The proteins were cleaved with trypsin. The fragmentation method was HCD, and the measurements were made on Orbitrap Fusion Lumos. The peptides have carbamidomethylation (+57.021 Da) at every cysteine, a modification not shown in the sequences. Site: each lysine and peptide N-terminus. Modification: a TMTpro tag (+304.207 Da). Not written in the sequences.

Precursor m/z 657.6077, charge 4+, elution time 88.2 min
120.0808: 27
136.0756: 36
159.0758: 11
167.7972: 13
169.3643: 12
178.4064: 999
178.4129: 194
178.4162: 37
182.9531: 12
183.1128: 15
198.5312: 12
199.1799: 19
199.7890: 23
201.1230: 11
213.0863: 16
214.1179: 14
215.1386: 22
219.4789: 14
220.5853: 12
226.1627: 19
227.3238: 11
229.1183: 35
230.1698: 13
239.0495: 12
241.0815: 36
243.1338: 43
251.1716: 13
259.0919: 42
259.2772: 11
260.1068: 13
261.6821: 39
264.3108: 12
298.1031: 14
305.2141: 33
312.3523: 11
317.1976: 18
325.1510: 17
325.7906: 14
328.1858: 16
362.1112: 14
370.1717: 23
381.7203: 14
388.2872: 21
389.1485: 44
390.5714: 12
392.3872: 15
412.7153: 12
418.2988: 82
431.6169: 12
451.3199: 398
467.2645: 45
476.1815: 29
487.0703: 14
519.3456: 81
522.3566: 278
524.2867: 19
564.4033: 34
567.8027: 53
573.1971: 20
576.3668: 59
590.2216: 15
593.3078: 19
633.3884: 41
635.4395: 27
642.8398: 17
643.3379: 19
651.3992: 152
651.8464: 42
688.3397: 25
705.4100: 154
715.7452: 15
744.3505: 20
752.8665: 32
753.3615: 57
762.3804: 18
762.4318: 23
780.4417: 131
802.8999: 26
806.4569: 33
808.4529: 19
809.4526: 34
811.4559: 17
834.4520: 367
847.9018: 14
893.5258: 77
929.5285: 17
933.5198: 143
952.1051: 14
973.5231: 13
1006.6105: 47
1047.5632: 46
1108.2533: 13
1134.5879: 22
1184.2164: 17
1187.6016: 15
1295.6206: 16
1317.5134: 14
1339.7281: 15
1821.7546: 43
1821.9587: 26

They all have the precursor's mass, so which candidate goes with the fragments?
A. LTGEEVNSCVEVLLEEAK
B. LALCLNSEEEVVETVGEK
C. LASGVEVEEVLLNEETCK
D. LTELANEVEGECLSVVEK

Best fit: A
b and y ion matches: 16 for A, 3 for B, 5 for C and 4 for D.

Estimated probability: 0.99
Ions assigned:
159.0758: internal-TG
201.1230: internal-EV-CO
214.1179: internal-VN
215.1386: internal-LE-CO
226.1627: y1 2+
229.1183: internal-EV
241.0815: internal-EE-H2O
243.1338: internal-LE
259.0919: internal-EE
260.1068: internal-CV
261.6821: y2 2+
305.2141: cleaved tag
317.1976: y3-H2O 2+
328.1858: internal-VEV
362.1112: internal-NSC
381.7203: y4-H2O 2+
389.1485: internal-CVE
418.2988: b1
451.3199: y1
476.1815: internal-SCVE
519.3456: b2
522.3566: y2
576.3668: b3
633.3884: y3-H2O
651.3992: y3
705.4100: b4
762.4318: y4-H2O
780.4417: y4
806.4569: a5
834.4520: b5
893.5258: y5
933.5198: b6
1006.6105: y6
1047.5632: b7
1134.5879: b8